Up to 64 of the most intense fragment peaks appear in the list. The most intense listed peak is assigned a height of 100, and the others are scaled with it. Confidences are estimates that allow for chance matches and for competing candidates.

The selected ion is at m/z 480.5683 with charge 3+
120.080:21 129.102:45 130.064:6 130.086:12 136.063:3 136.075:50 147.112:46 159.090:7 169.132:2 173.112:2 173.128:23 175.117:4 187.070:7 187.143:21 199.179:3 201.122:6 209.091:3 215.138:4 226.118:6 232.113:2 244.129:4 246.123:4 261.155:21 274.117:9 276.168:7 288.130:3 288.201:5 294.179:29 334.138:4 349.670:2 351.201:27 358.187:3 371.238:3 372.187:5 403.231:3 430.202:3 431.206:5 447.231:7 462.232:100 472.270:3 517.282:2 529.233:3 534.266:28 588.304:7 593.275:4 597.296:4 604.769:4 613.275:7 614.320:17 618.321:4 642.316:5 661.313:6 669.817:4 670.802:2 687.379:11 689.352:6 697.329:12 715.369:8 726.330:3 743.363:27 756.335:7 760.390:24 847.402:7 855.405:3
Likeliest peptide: TLRENEYSWNK (confidence 99%)
Formula: C63H94N18O21; Mass error: -0.7 ppm; Bond coverage: 9 of 10; Protein match: Serine carboxypeptidase ctsa-1.1 (ctsa-1.1, P52717); Species: Caenorhabditis elegans; Residues whose order the peaks leave open: E4-N5
Ions assigned:
- y1-H2O+, 129.102
- y1-NH3+, 130.086
- Y immonium, 136.075
- y1+, 147.112
- W immonium, 159.090
- a2+, 187.143
- b2+, 215.138
- y2-NH3+, 244.129
- int. SW-CO, 246.123
- y2+, 261.155
- int. SW, 274.117
- b3+, 371.238
- b6++, 372.187
- y3-NH3+, 430.202
- y3+, 447.231
- int. RENE, 529.233
- y4+, 534.266
- b5-NH3+, 597.296
- y9-NH3++, 604.769
- y9++, 613.275
- b5+, 614.320
- y10-NH3++, 661.313
- y10++, 669.817
- y5+, 697.329
- a6+, 715.369
- b6-NH3+, 726.330
- b6+, 743.363

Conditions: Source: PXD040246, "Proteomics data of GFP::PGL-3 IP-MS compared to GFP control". The sample was obtained from Caenorhabditis elegans. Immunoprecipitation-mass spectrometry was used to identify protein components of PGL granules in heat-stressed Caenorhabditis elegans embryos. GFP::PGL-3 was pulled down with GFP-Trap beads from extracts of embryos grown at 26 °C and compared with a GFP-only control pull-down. Experimental condition: material: embryos; treatment: heat stress (26 °C); extract: GFP-Trap immunoprecipitation. Digestion of the proteins employed trypsin. Measured on Orbitrap Exploris 480 (HCD).